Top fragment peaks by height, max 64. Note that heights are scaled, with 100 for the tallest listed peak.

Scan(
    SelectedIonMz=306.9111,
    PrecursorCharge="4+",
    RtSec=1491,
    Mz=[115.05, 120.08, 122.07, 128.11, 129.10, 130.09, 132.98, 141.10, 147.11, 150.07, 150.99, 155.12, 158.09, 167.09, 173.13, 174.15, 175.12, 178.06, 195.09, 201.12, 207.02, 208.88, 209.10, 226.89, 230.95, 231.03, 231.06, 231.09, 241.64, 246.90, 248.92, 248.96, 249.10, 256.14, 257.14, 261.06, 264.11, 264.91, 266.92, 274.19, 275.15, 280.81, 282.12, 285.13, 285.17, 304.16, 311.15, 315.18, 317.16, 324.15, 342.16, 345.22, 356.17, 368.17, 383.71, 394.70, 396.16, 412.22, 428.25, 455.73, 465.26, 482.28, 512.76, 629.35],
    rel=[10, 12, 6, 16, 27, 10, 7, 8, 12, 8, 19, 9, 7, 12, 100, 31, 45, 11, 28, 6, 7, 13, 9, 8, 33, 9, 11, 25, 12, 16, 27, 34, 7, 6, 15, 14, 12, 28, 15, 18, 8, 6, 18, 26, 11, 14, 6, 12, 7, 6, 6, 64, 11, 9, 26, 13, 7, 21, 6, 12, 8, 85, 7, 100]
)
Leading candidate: TVGGSGHFHAVR
Certainty: 99%
Mods: none | Calculated mass: 1223.6160 Da | Precursor mass error: -0.5 ppm | Explained intensity: 60% | Backbone bonds with an ion: 9 of 11 | From protein: Obscurin (Obscn, A2AAJ9) | Protein's organism: Mus musculus | Observed mass: 1223.615 Da | Residues whose order the peaks leave open: T1-V2
Peak labels:
* 115.05 = internal-GG
* 120.08 = immonium F
* 158.09 = y1-17
* 167.09 = internal-GH-28
* 173.13 = a2
* 175.12 = y1
* 195.09 = internal-GH
* 201.12 = b2
* 209.10 = internal-HA
* 241.64 = y4^2
* 256.14 = y6^3
* 257.14 = internal-HF-28
* 264.11 = internal-SGH-18
* 274.19 = y2
* 275.15 = y7^3
* 282.12 = internal-SGH
* 285.13 = internal-HF
* 304.16 = y8^3
* 315.18 = y5^2
* 342.16 = internal-GHF
* 345.22 = y3
* 356.17 = internal-FHA
* 383.71 = y6^2
* 412.22 = y7^2
* 455.73 = y8^2
* 465.26 = y4-17
* 482.28 = y4
* 512.76 = y10^2
* 629.35 = y5

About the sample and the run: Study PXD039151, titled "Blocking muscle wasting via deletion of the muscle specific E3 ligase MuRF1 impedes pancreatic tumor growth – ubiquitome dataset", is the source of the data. The specimen is from Mus musculus. Sample details: material: tibialis anterior muscle (pooled); extract: diGly (K-ε-GG) ubiquitin remnant peptide enrichment. Proteolytic enzyme: trypsin. The measurements used Orbitrap Fusion Lumos as the mass spectrometer and HCD for fragmentation.